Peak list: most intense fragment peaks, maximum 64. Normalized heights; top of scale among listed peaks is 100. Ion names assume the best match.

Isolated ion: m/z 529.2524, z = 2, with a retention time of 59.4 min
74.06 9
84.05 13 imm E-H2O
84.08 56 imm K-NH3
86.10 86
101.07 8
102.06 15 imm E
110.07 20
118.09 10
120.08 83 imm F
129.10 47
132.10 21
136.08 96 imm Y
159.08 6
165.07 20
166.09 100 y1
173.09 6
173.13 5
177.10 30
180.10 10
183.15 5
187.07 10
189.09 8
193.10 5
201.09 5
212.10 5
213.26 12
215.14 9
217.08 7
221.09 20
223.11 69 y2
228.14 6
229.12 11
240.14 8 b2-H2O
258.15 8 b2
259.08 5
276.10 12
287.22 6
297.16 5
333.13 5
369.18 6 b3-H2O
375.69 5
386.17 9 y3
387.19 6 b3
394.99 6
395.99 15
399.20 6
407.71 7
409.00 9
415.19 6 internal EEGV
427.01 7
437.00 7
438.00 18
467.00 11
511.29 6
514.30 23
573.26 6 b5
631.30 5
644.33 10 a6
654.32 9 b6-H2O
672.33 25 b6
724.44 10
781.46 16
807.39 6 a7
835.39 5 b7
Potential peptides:
  KEEEGVYGF [very strong, 99%]
Modifications: none
Formula: C48H68N10O17
Mass error: +13.1 ppm
Explained intensity: 49%
Cleavages seen: 6 of 8
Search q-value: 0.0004
Taxon: Homo sapiens
Neutral mass: 1056.490 Da
Order taken from the database: K1-E2, E4-G5

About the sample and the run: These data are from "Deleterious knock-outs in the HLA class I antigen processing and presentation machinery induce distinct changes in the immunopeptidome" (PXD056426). The sample under study is from Homo sapiens. The sample: strain: HAP1; material: cultured cells; extract: HLA class I immunopeptides (W6/32 immunoprecipitation). No protease was used to prepare these peptides. Instrument: Q Exactive HF (fragmentation by HCD).